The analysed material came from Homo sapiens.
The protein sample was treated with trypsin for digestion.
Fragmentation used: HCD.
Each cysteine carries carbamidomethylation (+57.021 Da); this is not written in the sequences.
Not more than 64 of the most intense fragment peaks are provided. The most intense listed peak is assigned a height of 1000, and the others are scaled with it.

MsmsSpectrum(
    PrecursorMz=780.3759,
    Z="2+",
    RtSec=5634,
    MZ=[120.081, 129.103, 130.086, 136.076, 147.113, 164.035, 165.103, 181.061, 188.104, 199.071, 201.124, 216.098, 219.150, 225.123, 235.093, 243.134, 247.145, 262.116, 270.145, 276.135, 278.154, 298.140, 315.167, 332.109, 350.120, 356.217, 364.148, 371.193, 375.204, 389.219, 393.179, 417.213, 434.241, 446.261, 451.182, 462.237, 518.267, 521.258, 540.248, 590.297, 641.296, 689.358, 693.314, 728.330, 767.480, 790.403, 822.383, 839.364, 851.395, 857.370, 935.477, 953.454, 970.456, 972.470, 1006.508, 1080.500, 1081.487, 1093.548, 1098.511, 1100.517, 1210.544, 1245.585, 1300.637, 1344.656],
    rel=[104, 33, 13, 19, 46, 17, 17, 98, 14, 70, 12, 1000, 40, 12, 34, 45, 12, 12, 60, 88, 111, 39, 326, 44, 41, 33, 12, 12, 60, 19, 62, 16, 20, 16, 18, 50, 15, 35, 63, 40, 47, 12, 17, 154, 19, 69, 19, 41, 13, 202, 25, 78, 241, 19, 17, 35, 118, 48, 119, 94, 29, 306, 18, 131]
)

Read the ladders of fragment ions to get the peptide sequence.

The precursor at m/z 780.3759, charge 2+, has a neutral mass of 1558.737 Da.

y series read C-terminus first; origin at water plus a proton (19.018):
y1 147.113: +128.095 = K
y2 278.154: +131.041 = M
y3 393.179: +115.025 = D
y4 540.248: +147.069 = F
y5 641.296: +101.048 = T
y6 728.330: +87.034 = S
y7 857.370: +129.040 = E
y8 970.456: +113.086 = L/I
y9 1098.511: +128.055 = Q
y10 1245.585: +147.074 = F
y11 1344.656: +99.071 = V
Final y -> MH+: 215.09 = a mass that would fit N + T, or Q + S

Start at 1.007 (a proton) and follow the b series from the N-terminus:
b2 216.098: +215.091 = a mass that would fit N + T, or Q + S
b3 315.167: +99.069 = V
b4 462.237: +147.070 = F
b5 590.297: +128.060 = Q

Reading, N- to C-terminus: (215.091 Da)VFQLESTFDMK (unresolved stretches are given as masses). Leu and Ile weigh the same, so both are written L.

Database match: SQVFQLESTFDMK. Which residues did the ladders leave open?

The gap of 215.091 is SQ, calculated 215.091.
The whole peptide comes to 1558.734 Da, against 1558.737 measured.

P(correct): 99%
Peak annotations: y1 = 147.11; y2 = 278.15; y3 = 393.18; y4 = 540.25; y5 = 641.30; y6 = 728.33; y7 = 857.37; y8 = 970.46; y9 = 1098.51; y10 = 1245.59; y11 = 1344.66; b2 = 216.10; b3 = 315.17; b4 = 462.24; b5 = 590.30; y1-H2O = 129.10; y1-NH3 = 130.09; y7-H2O = 839.36; y9-H2O = 1080.50; y9-NH3 = 1081.49; b2-NH3 = 199.07; b3-NH3 = 298.14; a2 = 188.10; a4 = 434.24; internal VF-CO = 219.15; internal LE-H2O = 225.12; internal LE = 243.13; internal VF = 247.15; internal FQ = 276.14; internal TFD = 364.15; internal QLE = 371.19; internal QVF = 375.20; internal FQL = 389.22; internal STFD = 451.18; Imm-F = 120.08